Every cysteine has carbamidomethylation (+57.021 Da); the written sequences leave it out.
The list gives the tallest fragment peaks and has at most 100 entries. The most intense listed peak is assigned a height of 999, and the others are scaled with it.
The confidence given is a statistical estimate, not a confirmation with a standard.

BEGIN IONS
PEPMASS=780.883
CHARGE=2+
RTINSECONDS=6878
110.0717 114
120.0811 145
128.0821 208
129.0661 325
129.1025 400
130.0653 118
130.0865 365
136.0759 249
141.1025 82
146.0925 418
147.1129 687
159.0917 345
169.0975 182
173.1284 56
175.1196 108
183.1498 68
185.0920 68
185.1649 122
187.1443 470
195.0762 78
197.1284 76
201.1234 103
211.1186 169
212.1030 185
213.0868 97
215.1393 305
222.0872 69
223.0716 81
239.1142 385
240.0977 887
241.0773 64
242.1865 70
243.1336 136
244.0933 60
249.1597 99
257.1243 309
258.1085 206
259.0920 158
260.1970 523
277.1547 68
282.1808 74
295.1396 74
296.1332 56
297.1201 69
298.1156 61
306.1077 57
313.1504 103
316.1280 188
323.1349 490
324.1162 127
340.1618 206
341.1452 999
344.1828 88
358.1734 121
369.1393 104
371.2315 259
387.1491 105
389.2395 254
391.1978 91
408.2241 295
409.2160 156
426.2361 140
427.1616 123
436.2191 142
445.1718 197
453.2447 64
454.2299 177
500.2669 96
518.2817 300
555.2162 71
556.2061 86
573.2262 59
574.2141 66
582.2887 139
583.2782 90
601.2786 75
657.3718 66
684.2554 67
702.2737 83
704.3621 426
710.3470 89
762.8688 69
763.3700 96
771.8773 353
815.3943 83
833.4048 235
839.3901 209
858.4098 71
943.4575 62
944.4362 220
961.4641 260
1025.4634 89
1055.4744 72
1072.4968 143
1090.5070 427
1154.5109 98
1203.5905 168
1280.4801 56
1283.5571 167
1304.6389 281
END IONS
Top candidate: QQTLEQEWEELK
Probability: 0.99
Alternative assignments: none
Formula: C68H105N17O25
Calculated monoisotopic mass: 1559.7468 Da
Matched intensity: 67%
Protein's organism: Caenorhabditis elegans
Observed mass: 1559.751 Da
Identified fragments: 129.10 [y1-H2O]; 130.09 [y1-NH3]; 147.11 [y1]; 159.09 [imm. W]; 187.14 [TL-CO internal]; 197.13 [TL-H2O internal]; 215.14 [TL internal]; 239.11 [b2-H2O]; 240.10 [b2-NH3]; 242.19 [y2-H2O]; 243.13 [LE internal]; 257.12 [b2]; 258.11 [EQ internal]; 259.09 [EE internal]; 260.20 [y2]; 316.13 [EW internal]; 340.16 [b3-H2O]; 341.15 [b3-NH3]; 344.18 [TLE internal]; 358.17 [b3]; 369.14 [EQE-H2O internal]; 371.23 [y3-H2O]; 387.15 [EQE internal]; 389.24 [y3]; 427.16 [EWE-H2O internal]; 445.17 [EWE internal]; 453.24 [b4-H2O]; 454.23 [b4-NH3]; 500.27 [y4-H2O]; 518.28 [y4]; 574.21 [EWEE internal]; 582.29 [b5-H2O]; 583.28 [b5-NH3]; 704.36 [y5]; 710.35 [b6-H2O]; 771.88 [precursor-H2O++]; 815.39 [y6-H2O]; 833.40 [y6]; 839.39 [b7-H2O]; 943.46 [y7-H2O]; 944.44 [y7-NH3]; 961.46 [y7]; 1025.46 [b8-H2O]; 1072.50 [y8-H2O]; 1090.51 [y8]; 1154.51 [b9-H2O]; 1203.59 [y9]; 1283.56 [b10-H2O]; 1304.64 [y10]

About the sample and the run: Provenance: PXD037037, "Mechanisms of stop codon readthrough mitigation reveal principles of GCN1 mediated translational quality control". The study covers Caenorhabditis elegans and Homo sapiens. Peptides were generated by digestion with trypsin. Acquired on Q Exactive HF with HCD.